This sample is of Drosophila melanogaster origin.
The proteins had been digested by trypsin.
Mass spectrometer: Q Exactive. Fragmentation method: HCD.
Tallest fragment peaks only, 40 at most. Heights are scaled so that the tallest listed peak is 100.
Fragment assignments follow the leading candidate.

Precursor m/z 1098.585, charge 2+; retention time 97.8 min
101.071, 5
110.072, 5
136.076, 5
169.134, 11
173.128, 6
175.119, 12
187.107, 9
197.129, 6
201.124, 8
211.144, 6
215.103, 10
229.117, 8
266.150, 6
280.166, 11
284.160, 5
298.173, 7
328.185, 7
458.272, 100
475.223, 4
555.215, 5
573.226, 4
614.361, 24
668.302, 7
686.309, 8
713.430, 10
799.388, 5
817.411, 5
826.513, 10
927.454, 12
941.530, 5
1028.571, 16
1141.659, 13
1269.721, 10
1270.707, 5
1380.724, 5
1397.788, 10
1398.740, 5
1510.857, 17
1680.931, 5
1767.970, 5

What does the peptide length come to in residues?
Number of residues: 23.

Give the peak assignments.
175.119 y1, 458.272 y4, 614.361 y6, 713.430 y7, 826.513 y8, 941.530 y9, 1028.571 y10, 1141.659 y11, 1269.721 y12, 1397.788 y13, 1510.857 y14, 573.226 b8, 686.309 b9, 799.388 b10, 927.454 b11, 555.215 b8-H2O, 668.302 b9-H2O, 169.134 internal-VP-CO, 173.128 internal-LS-CO, 187.107 internal-VS, 197.129 internal-VP, 201.124 internal-LS, 229.117 internal-DI, 266.150 internal-PVS-H2O, 284.160 internal-PVS, 328.185 internal-DIV, 101.071 immonium Q

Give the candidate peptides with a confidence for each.
DGGAGASGILQQLSDIVGVPVSR
Reliability: confident, 99%
Other candidates: none

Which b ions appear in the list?
b8, b9, b10 and b11.

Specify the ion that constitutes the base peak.
Peak at m/z 458.272, assigned y4: the last 4 residues (PVSR), charge 1+.

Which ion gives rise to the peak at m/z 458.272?
The m/z 458.272 peak is y4, meaning the last 4 residues (PVSR), charge 1+.

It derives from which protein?
Protein hu-li tai shao (hts, Q02645), residues 65 to 87.